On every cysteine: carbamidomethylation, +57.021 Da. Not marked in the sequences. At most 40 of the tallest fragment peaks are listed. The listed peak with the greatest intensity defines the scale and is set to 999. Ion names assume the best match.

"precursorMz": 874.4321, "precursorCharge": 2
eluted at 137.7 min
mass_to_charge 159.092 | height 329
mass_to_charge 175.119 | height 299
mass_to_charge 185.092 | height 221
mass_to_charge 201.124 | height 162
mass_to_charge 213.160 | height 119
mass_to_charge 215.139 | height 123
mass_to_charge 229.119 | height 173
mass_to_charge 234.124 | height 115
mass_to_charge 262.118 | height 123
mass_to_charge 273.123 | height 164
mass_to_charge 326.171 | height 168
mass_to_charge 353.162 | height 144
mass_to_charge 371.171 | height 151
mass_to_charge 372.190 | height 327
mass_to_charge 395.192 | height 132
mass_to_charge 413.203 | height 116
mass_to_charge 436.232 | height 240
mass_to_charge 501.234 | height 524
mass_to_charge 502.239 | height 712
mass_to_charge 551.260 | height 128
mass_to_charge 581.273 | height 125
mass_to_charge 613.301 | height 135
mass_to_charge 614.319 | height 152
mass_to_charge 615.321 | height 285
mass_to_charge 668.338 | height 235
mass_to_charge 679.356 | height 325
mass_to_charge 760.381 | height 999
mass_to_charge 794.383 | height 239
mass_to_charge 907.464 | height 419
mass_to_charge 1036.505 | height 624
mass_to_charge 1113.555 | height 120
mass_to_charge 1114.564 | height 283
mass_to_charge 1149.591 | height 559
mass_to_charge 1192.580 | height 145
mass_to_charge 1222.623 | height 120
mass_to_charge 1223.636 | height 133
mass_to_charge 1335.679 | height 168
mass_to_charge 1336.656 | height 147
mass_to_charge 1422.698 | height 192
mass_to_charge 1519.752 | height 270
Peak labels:
175.119 y1+
436.232 y3+
551.260 y4+
679.356 y5+
794.383 y6+
907.464 y7+
1036.505 y8+
1149.591 y9+
1335.679 y10+
668.338 y10++
1422.698 y11+
1519.752 y12+
760.381 y12++
229.119 b2+
326.171 b3+
413.203 b4+
395.192 b4-H2O+
581.273 b5-H2O+
201.124 a2+
185.092 int. PS
234.124 int. NF-CO
262.118 int. NF
353.162 int. PSW-H2O
371.171 int. PSW
613.301 int. PSWLE
159.092 imm. W
Likeliest peptide: [Formyl]-SIPSWLELDKDNFR (prob. 85%)
Mods: formylation on the N-terminus | Formula: C79H118N20O25 | Precursor mass error: -4.6 ppm | Intensity explained: 67% | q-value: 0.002 | Source protein: Small ribosomal subunit protein uS4 (rpsD, O66484) | Residues: 168-181

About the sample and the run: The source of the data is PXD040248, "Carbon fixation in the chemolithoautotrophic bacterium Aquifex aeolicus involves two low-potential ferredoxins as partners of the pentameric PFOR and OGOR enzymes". Biological source: Aquifex aeolicus. Sample details: strain: VF5; material: cells; medium: SME mineral medium with thiosulfate under H2/CO2; time: late exponential phase; extract: total protein extract (5% SDS), S-Trap digestion. The enzyme used for digestion was trypsin. Tandem mass spectra were obtained on Q Exactive by means of HCD fragmentation.